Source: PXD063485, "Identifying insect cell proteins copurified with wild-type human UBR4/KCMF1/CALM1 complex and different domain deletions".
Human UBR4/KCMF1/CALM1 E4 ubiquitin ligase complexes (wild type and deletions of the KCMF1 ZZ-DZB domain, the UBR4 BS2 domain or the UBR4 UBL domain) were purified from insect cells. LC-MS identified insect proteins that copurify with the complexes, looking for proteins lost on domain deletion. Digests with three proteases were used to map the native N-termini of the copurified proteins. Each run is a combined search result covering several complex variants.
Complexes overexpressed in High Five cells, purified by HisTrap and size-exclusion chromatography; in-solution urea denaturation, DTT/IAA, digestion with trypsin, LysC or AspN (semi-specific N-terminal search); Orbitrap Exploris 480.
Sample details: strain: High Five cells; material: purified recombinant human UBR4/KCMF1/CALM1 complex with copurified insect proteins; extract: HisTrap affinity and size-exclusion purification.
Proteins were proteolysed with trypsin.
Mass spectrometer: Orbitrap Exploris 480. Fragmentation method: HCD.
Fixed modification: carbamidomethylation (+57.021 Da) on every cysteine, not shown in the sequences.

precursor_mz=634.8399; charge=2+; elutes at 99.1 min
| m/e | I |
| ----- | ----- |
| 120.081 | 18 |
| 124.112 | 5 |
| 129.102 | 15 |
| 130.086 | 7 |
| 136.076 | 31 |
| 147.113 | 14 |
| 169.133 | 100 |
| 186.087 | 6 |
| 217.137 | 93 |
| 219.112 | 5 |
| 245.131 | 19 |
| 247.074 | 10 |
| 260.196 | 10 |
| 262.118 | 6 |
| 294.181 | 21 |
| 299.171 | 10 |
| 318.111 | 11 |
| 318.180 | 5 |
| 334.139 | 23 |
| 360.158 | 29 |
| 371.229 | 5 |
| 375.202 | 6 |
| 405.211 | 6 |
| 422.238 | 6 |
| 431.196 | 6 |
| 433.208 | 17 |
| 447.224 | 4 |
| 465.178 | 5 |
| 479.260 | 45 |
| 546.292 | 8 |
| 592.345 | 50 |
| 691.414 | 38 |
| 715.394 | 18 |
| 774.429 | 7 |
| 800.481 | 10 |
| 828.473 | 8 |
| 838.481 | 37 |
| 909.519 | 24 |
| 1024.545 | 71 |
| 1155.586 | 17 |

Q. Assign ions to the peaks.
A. a2 217.137, y9 1024.545, y5 592.345, y4 479.260, y6 691.414, y7 838.481, b3 360.158, y8 909.519, DAF internal 334.139, y2 294.181, b2 245.131, Imm-F 120.081, y10 1155.586, DAFV internal 433.208, y1-H2O 129.102, y1 147.113, MDA internal 318.111, MD internal 247.074, LGQ internal 299.171, y1-NH3 130.086, GQ internal 186.087, y3-NH3 405.211, y3 422.238, b4 431.196, AF internal 219.112, AFV internal 318.180, MDAF internal 465.178

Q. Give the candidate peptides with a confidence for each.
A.
1) LMDAFVLGQFK | very high, 99%